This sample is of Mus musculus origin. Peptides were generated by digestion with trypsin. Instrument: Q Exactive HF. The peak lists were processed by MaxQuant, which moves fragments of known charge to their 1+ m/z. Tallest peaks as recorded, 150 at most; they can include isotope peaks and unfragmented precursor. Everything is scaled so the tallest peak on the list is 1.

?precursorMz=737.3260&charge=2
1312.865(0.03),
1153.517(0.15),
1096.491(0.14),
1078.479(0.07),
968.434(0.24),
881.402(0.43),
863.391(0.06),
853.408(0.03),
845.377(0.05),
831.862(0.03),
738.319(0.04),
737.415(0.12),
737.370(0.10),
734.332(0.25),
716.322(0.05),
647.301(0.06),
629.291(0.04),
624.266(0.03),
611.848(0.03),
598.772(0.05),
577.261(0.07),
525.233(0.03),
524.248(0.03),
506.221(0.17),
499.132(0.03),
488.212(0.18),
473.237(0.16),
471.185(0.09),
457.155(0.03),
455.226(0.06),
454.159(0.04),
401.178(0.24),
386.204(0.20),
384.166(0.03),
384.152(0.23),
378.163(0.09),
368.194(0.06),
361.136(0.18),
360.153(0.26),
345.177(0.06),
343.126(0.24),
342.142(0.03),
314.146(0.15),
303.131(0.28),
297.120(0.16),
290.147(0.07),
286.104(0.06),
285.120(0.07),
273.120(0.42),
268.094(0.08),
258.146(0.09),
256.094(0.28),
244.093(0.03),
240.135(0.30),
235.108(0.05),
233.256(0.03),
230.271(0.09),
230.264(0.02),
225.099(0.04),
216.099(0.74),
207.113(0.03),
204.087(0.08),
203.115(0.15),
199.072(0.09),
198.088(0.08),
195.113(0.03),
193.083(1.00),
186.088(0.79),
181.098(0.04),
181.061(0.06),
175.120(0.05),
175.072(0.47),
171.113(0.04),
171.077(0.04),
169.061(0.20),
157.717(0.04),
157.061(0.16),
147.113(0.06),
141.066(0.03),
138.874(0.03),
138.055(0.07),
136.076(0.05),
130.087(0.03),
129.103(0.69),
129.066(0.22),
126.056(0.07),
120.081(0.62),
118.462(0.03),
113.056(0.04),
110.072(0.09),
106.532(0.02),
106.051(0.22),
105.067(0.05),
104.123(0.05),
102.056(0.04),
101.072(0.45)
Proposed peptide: KEQSSSSFSQGQSS
Conf.: very high, 99%
Competing matches: none close
Mods: none
Molecular formula: C58H92N18O27
Calculated monoisotopic mass: 1472.6379 Da
Precursor mass error: -0.3 ppm
Explained intensity: 65%
Protein match: Keratin, type I cytoskeletal 16 (KRT16, P08779)
Stretches of unproven order: K1-E2
Peak assignments: y1 = 106.051; y2 = 193.083; y4 = 378.163; y5 = 506.221; b2 = 258.146; b3 = 386.204; b4 = 473.237; b6 = 647.301; b7 = 734.332; b8 = 881.402; b9 = 968.434; b10 = 1096.491; b11 = 1153.517; b11++ = 577.261; y2-H2O = 175.072; y3-H2O = 303.131; y4-H2O = 360.153; y4-NH3 = 361.136; y5-H2O = 488.212; b2-H2O = 240.135; b3-H2O = 368.194; b4-H2O = 455.226; b6-H2O = 629.291; b7-H2O = 716.322; b8-H2O = 863.391; b10-H2O = 1078.479; a8 = 853.408; int(QG) = 186.088; int(QS-H2O) = 198.088; int(SF-CO) = 207.113; int(QS) = 216.099; int(SF) = 235.108; int(SQG) = 273.120; int(QGQ) = 314.146; int(SQGQ) = 401.178; imm Q = 101.072; imm E = 102.056; imm F = 120.081